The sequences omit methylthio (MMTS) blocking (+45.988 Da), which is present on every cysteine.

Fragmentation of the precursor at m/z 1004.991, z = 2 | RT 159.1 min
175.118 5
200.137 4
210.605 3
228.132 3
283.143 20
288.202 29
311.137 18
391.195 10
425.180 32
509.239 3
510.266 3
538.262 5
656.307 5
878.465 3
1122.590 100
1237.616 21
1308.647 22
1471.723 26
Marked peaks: [(175.118, "y1"), (200.137, "int NL-CO"), (228.132, "int NL"), (283.143, "a2"), (288.202, "y2"), (311.137, "b2"), (391.195, "int YNL"), (425.180, "b3"), (510.266, "a4"), (538.262, "b4"), (878.465, "y7"), (1122.590, "y9"), (1237.616, "y10"), (1308.647, "y11"), (1471.723, "y12")]
Leading candidate: FYNLYADPFVNVYDLR [99%]
Modifications: none; Elemental formula: C97H133N21O26; Matched intensity: 96%; Bonds covered: 9 of 15; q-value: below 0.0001; Protein match: PAN2-PAN3 deadenylation complex catalytic subunit PAN2 (PAN2, P53010); Location: 221-236; Protein's organism: Saccharomyces cerevisiae; Observed mass: 2007.967 Da; Stretches of unproven order: F1-Y2, P8-F9, V10-D14

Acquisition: The biological material was derived from Saccharomyces cerevisiae. Conditions of this sample: material: whole cell lysate, affinity pulldown eluate; medium: YPD; time: mid-exponential phase. Proteolytic enzyme: trypsin. Mass spectrometer used: Q Exactive.